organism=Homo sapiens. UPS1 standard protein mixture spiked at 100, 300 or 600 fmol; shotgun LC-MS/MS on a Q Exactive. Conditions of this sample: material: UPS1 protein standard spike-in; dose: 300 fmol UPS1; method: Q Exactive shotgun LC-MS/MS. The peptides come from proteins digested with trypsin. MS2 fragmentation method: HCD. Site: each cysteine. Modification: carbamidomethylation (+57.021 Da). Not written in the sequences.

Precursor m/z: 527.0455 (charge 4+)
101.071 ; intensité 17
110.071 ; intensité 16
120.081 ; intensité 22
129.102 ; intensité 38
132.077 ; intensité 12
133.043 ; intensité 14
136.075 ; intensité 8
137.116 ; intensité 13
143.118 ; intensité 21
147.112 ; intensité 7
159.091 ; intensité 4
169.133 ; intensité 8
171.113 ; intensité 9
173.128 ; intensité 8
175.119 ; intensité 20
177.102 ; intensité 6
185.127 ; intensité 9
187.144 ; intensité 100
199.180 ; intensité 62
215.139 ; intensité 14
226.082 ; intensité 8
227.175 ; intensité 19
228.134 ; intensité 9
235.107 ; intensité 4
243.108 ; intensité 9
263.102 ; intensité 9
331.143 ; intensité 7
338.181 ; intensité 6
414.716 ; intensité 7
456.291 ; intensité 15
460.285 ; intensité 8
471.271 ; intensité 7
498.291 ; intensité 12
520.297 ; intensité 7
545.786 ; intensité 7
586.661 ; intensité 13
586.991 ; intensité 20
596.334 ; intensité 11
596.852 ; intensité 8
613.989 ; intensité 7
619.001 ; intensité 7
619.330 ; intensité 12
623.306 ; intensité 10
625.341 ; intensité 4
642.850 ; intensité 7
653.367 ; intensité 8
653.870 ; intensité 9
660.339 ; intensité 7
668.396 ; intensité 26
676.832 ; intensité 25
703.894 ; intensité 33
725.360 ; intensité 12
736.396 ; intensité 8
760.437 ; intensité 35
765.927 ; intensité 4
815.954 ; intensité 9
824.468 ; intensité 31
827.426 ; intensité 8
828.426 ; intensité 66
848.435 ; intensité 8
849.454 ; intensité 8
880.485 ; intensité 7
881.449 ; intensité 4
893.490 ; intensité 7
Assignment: TLNQQLTNHIRESLPALR via the M+1 peak
Match confidence: high
Calculated mass: 2103.1549 Da; Share of listed intensity explained: 33%; Bonds covered: 8 of 17; Source protein: Dynamin-2 (DNM2, P50570); Position in protein: 280-297; Protein's organism: Homo sapiens
Ion assignments: imm Q at 101.071, imm H at 110.071, y1 at 175.119, a2 at 187.144, b2 at 215.139, y4 at 456.291, y8^2+ at 471.271, y11^2+ at 653.367, y11^2+ iso1 at 653.870, y12^2+ at 703.894, y13^2+ at 760.437, y14-NH3^2+ at 815.954, y14^2+ at 824.468